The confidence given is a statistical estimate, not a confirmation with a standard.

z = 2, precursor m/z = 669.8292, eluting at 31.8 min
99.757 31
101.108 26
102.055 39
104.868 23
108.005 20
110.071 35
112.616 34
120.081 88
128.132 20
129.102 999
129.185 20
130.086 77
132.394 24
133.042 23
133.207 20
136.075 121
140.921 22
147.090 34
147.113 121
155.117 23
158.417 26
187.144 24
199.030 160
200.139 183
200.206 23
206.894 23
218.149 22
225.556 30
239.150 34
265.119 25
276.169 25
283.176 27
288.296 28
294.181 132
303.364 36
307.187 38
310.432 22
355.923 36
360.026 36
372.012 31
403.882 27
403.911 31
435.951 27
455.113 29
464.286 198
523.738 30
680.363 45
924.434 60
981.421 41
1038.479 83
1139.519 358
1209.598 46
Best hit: AKTNDETDGLFK
Certainty: high
Lower-ranked matches: none
PTMs: none
Formula: C57H91N15O22
Monoisotopic mass: 1337.6463 Da
Precursor mass error: -1.8 ppm
Matched intensity: 66%
Protein's organism: Schistosoma mansoni
Measured neutral mass: 1337.644 Da
Annotated peaks: 129.102 [y1-H2O], 1139.519 [y10], 464.286 [y4], 200.139 [b2], 294.181 [y2], 147.113 [y1], 120.081 [imm F], 1038.479 [y9], 130.086 [y1-NH3], 924.434 [y8], 680.363 [y6], 102.055 [imm E], 283.176 [b3-H2O], 101.108 [imm K], 276.169 [y2-H2O]

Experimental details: The biological source of the sample is Schistosoma mansoni. Dissected worm fragments were sonicated, denatured with RapiGest, reduced, alkylated and trypsin-digested; 700 ng of peptides per run were separated over a 90 min gradient on a Q Exactive HF in positive mode with Top16 DDA. Enzyme used for proteolysis: trypsin. For these measurements the instrument was Q Exactive HF.